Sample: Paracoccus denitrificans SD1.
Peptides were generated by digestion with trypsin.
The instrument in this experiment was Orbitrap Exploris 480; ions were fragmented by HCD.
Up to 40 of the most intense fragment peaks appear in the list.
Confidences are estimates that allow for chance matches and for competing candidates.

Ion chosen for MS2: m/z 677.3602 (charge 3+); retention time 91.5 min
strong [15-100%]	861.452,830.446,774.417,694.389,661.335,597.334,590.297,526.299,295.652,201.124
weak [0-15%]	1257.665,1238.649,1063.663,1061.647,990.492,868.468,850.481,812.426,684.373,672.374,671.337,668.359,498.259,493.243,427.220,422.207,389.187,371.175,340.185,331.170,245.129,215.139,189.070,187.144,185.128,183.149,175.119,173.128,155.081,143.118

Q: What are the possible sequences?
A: MGISLGLTGPLESIAPAM[+15.9949]QK
Est. probability: 99%

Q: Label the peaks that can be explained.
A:
mz,ion
422.207,y3
493.243,y4
590.297,y5
295.652,y5(2+)
661.335,y6
331.170,y6(2+)
774.417,y7
861.452,y8
990.492,y9
1257.665,y12
189.070,b2
389.187,b4
672.374,b7
830.446,b9
526.299,y5-CH4SO
597.334,y6-CH4SO
671.337,y13-NH3(2+)
371.175,b4-H2O
812.426,b9-H2O
1238.649,b13-H2O
155.081,internal GP
173.128,internal IS-CO
185.128,internal IA
187.144,internal LT-CO
201.124,internal IS
215.139,internal LT
340.185,internal PLE
427.220,internal PLES

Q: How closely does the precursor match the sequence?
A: The calculated m/z is 677.3602, so the error is 0.0 ppm.